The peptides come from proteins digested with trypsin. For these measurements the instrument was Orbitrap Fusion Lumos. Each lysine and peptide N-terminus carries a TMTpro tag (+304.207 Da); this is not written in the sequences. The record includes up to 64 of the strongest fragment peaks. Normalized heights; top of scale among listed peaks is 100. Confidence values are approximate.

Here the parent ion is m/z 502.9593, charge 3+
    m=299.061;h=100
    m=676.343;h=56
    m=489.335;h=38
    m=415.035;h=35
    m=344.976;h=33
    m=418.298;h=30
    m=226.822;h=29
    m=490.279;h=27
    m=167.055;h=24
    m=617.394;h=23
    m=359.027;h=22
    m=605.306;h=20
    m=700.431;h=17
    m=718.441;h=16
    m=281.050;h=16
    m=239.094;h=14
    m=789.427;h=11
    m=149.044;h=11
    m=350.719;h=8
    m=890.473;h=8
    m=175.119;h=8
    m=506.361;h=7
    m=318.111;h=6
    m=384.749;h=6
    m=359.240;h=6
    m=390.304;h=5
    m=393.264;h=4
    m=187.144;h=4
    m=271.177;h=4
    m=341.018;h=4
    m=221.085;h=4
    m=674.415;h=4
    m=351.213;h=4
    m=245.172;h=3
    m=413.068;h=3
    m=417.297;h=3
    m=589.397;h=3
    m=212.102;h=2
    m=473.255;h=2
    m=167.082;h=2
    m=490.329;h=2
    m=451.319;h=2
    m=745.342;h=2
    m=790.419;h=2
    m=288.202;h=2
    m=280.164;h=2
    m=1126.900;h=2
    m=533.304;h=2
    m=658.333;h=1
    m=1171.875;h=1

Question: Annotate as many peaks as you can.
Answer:
mz,ion
676.343,y6
489.335,b2
418.298,b1
490.279,y4
617.394,b3
605.306,y5
700.431,b4-18
718.441,b4
789.427,y7
890.473,y8
175.119,y1
318.111,int(ADM)
359.240,y3
390.304,a1
271.177,y2-17
589.397,a3
473.255,y4-17
288.202,y2
658.333,y6-18

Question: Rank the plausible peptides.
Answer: LAQTIADMALR [99%]

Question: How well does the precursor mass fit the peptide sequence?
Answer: The calculated m/z is 502.9593, so the error is 0.0 ppm.

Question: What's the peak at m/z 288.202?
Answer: m/z: 288.202 | Ion: y2 | Description: the last 2 residues (LR), charge 1+